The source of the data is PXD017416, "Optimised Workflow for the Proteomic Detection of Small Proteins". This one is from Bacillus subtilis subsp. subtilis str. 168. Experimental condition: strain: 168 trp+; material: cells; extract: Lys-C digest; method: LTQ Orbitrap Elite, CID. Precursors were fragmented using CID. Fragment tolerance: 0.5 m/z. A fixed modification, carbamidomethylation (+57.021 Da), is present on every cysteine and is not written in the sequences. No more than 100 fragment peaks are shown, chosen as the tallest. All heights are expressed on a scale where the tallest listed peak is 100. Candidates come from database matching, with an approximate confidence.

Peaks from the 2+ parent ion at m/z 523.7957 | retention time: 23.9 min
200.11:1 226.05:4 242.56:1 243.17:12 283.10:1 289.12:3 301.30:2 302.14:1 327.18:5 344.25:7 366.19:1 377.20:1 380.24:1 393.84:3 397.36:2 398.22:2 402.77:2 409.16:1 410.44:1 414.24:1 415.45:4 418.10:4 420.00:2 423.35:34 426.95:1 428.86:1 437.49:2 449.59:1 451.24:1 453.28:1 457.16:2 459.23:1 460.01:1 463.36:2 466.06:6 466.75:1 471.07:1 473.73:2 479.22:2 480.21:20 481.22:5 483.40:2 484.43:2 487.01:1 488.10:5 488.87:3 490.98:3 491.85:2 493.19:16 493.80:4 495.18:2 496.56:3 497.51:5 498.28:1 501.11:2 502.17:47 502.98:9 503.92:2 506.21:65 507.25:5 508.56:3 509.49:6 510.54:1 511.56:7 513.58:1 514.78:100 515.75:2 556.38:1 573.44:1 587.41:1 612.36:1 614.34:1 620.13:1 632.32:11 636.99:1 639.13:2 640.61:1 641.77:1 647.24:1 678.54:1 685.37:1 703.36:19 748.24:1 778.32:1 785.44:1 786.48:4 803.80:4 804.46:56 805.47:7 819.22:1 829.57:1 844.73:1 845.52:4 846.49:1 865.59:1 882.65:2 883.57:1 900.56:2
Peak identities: b2-NH3 at 226.05; b2 at 243.17; y3 at 289.12; b3-NH3 at 327.18; b3 at 344.25; y4 at 418.10; prec-H2O++ at 514.78; y6 at 632.32; y7 at 703.36; y8-H2O at 786.48; y8 at 804.46; y8 iso1 at 805.47
Call: [+43.0058]-AKTALTEAAK
How sure: likely
Next best: AK[+43.0058]TALTEAAK (long shot)
The fragments leave the site open.
From protein: Small ribosomal subunit protein bS20 (rpsT, P21477)
Position in protein: 47-56
Species: Bacillus subtilis